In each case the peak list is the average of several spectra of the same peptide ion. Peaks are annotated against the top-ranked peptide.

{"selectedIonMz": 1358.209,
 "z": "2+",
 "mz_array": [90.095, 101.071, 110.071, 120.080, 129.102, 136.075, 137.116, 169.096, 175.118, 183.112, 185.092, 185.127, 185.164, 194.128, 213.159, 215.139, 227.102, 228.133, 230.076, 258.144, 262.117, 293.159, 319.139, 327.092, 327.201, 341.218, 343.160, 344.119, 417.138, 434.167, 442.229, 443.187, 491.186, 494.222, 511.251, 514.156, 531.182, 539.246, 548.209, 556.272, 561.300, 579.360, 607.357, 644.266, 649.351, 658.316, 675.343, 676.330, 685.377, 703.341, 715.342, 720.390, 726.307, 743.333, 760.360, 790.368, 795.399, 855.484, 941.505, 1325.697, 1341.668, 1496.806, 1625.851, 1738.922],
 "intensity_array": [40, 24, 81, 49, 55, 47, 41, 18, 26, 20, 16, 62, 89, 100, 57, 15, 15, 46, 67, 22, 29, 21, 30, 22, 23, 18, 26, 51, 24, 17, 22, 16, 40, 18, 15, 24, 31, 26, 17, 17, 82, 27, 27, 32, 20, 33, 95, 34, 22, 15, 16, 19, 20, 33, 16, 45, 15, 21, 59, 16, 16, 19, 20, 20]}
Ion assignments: immonium H (110.07); immonium Y (136.08); y1 (175.12); a5 (579.36); b5 (607.36); y5 (685.38); y7 (855.48)
First choice: LKDLHPELEVIGTNADDAVPHYLR (prob. 0.60)

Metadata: This sample is of Escherichia coli origin. Frag. method: HCD.